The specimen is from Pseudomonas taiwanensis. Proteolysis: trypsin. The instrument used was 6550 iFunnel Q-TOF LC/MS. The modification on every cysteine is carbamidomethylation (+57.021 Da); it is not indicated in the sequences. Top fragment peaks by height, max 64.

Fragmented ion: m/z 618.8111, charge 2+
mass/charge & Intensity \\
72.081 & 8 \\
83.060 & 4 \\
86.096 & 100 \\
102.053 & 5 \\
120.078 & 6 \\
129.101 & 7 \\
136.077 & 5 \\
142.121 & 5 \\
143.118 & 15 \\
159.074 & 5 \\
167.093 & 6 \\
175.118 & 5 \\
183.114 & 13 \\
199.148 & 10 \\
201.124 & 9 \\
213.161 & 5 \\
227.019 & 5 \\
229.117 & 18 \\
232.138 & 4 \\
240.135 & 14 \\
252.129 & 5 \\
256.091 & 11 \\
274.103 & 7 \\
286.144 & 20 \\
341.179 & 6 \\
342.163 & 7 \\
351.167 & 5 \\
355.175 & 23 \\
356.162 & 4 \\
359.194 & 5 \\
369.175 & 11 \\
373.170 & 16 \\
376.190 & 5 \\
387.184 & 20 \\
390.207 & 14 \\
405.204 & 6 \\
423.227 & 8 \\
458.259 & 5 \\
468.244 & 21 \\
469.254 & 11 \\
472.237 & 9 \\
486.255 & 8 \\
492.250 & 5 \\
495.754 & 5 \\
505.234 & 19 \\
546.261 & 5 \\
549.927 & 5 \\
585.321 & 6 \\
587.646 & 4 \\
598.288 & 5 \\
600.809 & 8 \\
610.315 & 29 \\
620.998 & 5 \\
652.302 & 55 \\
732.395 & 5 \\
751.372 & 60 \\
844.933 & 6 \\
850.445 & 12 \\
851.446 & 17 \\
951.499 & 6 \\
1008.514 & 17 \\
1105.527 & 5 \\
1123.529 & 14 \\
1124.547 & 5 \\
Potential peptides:
1. LDGTVVFDTNR, 99%
Modifications: none
Formula: C53H85N15O19
Error: -5.6 ppm
Share of listed intensity explained: 64%
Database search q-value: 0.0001
Protein: WG repeat-containing protein (HU747_22585, A0ABR6VDZ6)
Protein's organism: Pseudomonas taiwanensis
Observed mass: 1235.608 Da
Peak identities: 72.081 = imm. V; 86.096 = imm. L/I; 120.078 = imm. F; 159.074 = internal-GT; 175.118 = y1; 201.124 = a2; 229.117 = b2; 256.091 = internal-DGT-18; 274.103 = internal-DGT; 286.144 = b3; 359.194 = a4; 369.175 = b4-18; 373.170 = internal-DGTV; 376.190 = y6^2; 387.184 = b4; 390.207 = y3; 458.259 = a5; 468.244 = b5-18; 486.255 = b5; 495.754 = y9-18^2; 505.234 = y4; 585.321 = b6; 652.302 = y5; 732.395 = b7; 751.372 = y6; 850.445 = y7; 951.499 = y8; 1008.514 = y9; 1105.527 = y10-18; 1123.529 = y10